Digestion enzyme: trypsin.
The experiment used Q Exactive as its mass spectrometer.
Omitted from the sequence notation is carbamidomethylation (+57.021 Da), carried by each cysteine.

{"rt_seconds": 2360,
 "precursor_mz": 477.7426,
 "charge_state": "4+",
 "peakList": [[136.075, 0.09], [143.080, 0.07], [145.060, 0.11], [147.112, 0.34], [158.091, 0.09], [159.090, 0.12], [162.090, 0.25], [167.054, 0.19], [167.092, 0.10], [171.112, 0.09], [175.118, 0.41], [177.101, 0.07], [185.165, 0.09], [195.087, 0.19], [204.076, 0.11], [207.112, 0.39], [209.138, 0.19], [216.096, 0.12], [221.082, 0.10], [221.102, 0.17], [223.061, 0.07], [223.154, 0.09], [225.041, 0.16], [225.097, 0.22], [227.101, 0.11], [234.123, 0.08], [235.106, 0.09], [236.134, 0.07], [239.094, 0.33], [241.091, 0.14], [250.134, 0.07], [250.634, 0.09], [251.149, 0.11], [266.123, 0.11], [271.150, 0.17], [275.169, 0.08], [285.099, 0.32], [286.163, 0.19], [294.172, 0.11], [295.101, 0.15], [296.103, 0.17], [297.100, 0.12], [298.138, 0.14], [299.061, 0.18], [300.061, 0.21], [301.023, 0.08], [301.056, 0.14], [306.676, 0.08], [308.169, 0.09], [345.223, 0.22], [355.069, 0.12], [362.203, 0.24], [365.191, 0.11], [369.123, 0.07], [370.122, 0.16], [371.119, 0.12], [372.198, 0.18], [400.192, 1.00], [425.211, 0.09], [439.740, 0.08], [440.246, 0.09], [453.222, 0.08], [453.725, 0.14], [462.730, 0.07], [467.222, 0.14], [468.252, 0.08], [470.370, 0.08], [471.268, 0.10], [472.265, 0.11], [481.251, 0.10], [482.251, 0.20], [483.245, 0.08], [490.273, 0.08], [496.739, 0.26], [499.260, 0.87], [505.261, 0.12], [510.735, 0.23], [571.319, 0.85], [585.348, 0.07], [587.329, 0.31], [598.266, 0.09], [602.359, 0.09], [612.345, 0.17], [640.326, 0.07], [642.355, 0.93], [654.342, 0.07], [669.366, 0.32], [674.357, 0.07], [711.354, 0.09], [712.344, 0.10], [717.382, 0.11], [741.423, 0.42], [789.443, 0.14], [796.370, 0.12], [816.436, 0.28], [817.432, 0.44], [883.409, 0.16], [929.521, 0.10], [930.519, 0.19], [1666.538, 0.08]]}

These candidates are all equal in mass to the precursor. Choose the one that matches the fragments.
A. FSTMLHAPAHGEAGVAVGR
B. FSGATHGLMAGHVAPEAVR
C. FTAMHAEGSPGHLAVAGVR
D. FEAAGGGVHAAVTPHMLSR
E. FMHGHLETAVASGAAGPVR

B fits best.

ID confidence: 99%
Annotation: [(642.36, "y6"), (571.32, "y5"), (741.42, "y7"), (175.12, "y1"), (207.11, "a2"), (345.22, "y3"), (482.25, "y14 3+"), (286.16, "y5 2+"), (298.14, "internal APE"), (216.10, "internal SGA"), (365.19, "internal AGHV"), (266.12, "internal AGH"), (158.09, "y1-NH3"), (440.25, "y8 2+ isotope"), (235.11, "b2"), (308.17, "internal HGL"), (439.74, "y8 2+"), (468.25, "y9 2+"), (654.34, "y13 2+")]
Looks chimeric with: RNEVLGFLHSQK [z=3] - y1 147.11, b2 271.15, y2 275.17, y3 362.20, b3 400.19, b4 499.26, b5 612.35, b6 669.37, b7 816.44, b8 929.52